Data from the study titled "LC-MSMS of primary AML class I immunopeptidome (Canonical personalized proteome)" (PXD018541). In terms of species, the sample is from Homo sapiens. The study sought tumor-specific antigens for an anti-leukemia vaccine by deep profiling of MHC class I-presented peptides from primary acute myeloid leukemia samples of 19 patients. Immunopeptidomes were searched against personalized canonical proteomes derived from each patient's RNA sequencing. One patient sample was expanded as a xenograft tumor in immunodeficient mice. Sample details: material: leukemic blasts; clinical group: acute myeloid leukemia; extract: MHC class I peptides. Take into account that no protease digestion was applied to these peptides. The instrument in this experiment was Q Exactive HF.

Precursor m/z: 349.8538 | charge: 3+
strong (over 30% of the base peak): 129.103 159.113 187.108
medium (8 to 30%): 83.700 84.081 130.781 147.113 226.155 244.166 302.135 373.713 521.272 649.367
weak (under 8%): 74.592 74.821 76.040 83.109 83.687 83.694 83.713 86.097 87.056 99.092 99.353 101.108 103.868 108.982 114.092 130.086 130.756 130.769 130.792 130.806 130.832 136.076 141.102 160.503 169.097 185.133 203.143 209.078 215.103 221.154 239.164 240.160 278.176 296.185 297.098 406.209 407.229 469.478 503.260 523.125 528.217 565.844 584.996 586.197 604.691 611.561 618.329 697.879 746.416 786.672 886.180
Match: SVDPKNYPK
Chance of being right: 99%
Runners-up: none close
Chemical formula: C47H74N12O15 | Mass error: -0.1 ppm | Bonds covered: 7 of 8 | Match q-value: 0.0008 | From protein: Interleukin-1 beta (IL1B, P01584) | Position in protein: 200-208 | Organism: Homo sapiens | Measured neutral mass: 1046.540 Da
Peak assignments: Imm-K-NH3 84.081; Imm-N 87.056; Imm-K 101.108; y1-H2O+ 129.103; y1-NH3+ 130.086; Imm-Y 136.076; y1+ 147.113; a2+ 159.113; b2-H2O+ 169.097; b2+ 187.108; internal VD 215.103; y2-H2O+ 226.155; y2+ 244.166; b3+ 302.135; y6++ 373.713; internal KNY 406.209; y3+ 407.229; y4-H2O+ 503.260; y4+ 521.272; y5+ 649.367; y6+ 746.416